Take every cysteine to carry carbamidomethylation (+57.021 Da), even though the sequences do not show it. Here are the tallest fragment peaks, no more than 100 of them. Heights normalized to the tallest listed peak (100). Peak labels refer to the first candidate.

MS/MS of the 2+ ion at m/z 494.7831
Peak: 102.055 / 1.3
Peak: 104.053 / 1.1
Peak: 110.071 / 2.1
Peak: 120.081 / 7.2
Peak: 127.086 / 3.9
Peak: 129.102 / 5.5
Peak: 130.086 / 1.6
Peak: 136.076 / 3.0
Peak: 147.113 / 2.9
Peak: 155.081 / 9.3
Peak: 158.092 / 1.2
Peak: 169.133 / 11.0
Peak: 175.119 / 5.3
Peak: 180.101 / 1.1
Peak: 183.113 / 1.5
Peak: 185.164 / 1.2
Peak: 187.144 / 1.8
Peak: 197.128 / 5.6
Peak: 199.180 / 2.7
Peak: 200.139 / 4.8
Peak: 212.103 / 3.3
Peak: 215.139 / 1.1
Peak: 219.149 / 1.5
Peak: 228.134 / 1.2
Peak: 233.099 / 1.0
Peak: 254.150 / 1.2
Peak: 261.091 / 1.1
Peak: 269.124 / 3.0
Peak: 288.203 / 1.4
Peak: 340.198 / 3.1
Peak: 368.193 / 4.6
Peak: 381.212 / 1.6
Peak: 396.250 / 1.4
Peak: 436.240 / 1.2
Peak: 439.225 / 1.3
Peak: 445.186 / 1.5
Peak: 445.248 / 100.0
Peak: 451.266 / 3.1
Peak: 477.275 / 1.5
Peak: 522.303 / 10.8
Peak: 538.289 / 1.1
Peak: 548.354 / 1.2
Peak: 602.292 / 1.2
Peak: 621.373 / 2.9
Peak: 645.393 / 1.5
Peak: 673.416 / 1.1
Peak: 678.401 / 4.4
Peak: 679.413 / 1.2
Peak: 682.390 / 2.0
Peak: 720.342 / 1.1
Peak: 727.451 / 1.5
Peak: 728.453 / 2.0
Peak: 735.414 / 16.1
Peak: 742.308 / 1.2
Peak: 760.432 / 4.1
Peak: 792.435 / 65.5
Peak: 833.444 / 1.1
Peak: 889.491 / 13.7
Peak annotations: y1 175.119 | y2 288.203 | y3 451.266 | y4 522.303 | y5 621.373 | y7 735.414 | y8 792.435 | y9 889.491 | y9^2+ 445.248 | b2 197.128 | b3 254.150 | b5 368.193 | y1-17 158.092 | a2 169.133 | a5 340.198 | int(PG-28) 127.086 | int(PG) 155.081 | int(PGG) 212.103 | int(GVA) 228.134 | int(PGGG) 269.124 | immonium Y 136.076
Proposed peptide: VPGGGVAYIR
Estimated confidence: 99%
Formula: C45H73N13O12
Theoretical neutral mass: 987.5502 Da
Precursor error: +1.5 ppm
Cleavages seen: 8 of 9
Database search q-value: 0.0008
Precursor neutral mass: 987.552 Da
Order taken from the database: none

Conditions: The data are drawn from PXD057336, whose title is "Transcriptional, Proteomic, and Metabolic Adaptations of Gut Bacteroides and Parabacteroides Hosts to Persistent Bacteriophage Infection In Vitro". Enzyme used for proteolysis: trypsin. These are HCD spectra acquired on Orbitrap Exploris 480.